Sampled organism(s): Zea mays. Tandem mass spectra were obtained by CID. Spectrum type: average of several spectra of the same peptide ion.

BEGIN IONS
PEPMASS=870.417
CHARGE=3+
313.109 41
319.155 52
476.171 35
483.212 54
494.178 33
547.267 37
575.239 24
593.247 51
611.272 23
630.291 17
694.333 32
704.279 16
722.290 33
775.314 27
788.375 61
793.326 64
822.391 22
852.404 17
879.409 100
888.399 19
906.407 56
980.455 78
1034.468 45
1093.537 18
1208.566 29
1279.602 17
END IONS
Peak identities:
b4-H2O 313.109
y3 319.155
b5-H2O 476.171
int(PGAAAD) 483.212
b5 494.178
y5 547.267
b6-H2O 575.239
b6 593.247
y6 694.333
b7-H2O 704.279
b7 722.290
b8-H2O 775.314
y16++ 788.375
b8 793.326
y7 822.391
y17++ 852.404
y8 879.409
b9-H2O 888.399
b9 906.407
y9 980.455
b10 1034.468
y10 1093.537
y11 1208.566
y12 1279.602
Plausible peptides:
#1 DGGTYVEAIQPGAAADLTGQFEVGDK, probability 99%
Calculated mass: 2608.2293 Da
Intensity explained: 96%
Bond coverage: 15 of 25
Order not shown by the fragments: D1-Y5, P11-A14, E22-V23, G24-K26